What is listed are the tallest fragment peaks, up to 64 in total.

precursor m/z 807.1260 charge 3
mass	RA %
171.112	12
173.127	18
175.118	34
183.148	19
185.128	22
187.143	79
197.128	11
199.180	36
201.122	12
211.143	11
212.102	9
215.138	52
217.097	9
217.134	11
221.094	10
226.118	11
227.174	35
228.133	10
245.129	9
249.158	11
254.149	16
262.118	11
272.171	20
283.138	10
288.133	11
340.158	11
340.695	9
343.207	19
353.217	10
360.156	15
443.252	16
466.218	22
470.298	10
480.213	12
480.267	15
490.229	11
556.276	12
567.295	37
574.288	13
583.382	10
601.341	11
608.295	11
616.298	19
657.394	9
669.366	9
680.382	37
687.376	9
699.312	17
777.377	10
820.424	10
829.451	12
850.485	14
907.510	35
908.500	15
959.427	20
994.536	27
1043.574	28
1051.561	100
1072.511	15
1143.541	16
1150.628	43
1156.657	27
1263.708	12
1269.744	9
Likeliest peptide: TLIDMLKLDLIVGSGGILSHAPR (confidence 0.99)
Mods: none | Calculated monoisotopic mass: 2418.3669 Da | Precursor error: -4.4 ppm | Taxon: Nitrospira moscoviensis | Order not shown by the fragments: T1-L2, I3-D4, K7-D9, G16-I17
Matched peaks:
int. GI	171.112
int. LS-CO	173.127
y1	175.118
a2	187.143
b2-H2O	197.128
int. LI-CO	199.180
int. LS	201.122
b2	215.138
int. ML-CO	217.134
int. LI	227.174
int. GGI	228.133
int. ML	245.129
y2	272.171
y6^2	340.695
y3	343.207
int. IDM	360.156
b4	443.252
int. LKLD	470.298
y4	480.267
b5-H2O	556.276
y5	567.295
b5	574.288
b6-H2O	669.366
y6	680.382
b6	687.376
y8	850.485
y9	907.510
y10	994.536
b9	1043.574
y11	1051.561
y12	1150.628
b10	1156.657
y13	1263.708
b11	1269.744

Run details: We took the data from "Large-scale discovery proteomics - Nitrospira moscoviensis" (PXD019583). The sample comes from Nitrospira moscoviensis. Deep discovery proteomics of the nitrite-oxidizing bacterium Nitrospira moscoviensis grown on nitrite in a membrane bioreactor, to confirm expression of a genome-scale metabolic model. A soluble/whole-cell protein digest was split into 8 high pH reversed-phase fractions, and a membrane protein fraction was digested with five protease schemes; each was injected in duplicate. Sample details: run type: fraction series; strain: M-1; genome: NZ_CP011801.1; material: cells; medium: NOB mineral salts medium with nitrite; setting: membrane bioreactor, steady state; extract: soluble protein fraction, high pH reversed-phase fractionated; fraction: high pH fraction 8. Peptides were produced with trypsin as the protease. Run on Q Exactive.